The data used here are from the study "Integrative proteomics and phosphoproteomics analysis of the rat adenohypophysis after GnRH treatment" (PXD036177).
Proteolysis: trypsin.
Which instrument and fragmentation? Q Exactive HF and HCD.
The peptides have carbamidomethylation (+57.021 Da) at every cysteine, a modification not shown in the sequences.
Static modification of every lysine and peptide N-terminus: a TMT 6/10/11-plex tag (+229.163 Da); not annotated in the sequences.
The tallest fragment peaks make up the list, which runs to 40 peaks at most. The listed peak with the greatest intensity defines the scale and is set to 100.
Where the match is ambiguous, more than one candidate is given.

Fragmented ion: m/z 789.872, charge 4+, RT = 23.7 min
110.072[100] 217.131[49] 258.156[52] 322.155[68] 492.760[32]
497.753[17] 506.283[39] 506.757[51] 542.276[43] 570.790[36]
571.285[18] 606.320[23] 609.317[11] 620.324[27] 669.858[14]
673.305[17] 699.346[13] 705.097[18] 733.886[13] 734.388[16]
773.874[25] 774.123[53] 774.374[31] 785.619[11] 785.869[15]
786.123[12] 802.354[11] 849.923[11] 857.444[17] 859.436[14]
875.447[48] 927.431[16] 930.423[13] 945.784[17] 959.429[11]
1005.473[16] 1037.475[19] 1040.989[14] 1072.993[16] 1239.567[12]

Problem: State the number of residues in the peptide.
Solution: Number of residues: 25.

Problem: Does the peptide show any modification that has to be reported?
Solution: Yes. What should be reported: oxidation on M24.

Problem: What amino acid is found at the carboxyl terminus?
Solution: Arginine, R.

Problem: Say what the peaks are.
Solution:
m/z 322.155: y2 +M(ox)R
m/z 673.305: y5 +HVD
m/z 802.354: y6 +E
m/z 930.423: y7 +Q
m/z 959.429: y15++
m/z 1037.475: y17++ +GV
m/z 1072.993: y18++ +A
m/z 927.431: y24+++
m/z 506.283: b2 +FE
m/z 875.447: b6
m/z 506.757: b7++ +H
m/z 542.276: b8++ +A
m/z 570.790: b9++ +G
m/z 620.324: b10++ +V
m/z 669.858: b11++ +V
m/z 733.886: b12++ +Q
m/z 699.346: b17+++
m/z 945.784: b23+++
m/z 258.156: y2-CH4SO
m/z 609.317: y5-CH4SO
m/z 1239.567: y10-CH4SO
m/z 1005.473: y17-CH4SO++
m/z 1040.989: y18-CH4SO++
m/z 857.444: b6-H2O
m/z 497.753: b7-H2O++
m/z 849.923: b14-H2O++
m/z 773.874: precursor-CH4SO++++
m/z 785.619: precursor-NH3++++
m/z 110.072: immonium H
m/z 734.388: b12++ 13C
m/z 774.123: precursor-CH4SO++++ 13C
m/z 774.374: precursor-CH4SO++++ 13C2
m/z 785.869: precursor-NH3++++ 13C
m/z 786.123: precursor-NH3++++ 13C2

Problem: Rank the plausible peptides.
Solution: FEPGQSHAGVVQYSHNQMQEHVDM(ox)R (high, 99%)

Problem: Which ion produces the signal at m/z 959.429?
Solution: It is y15++ at m/z 959.429: the last 15 residues (VQYSHNQMQEHVDMR), charge 2+.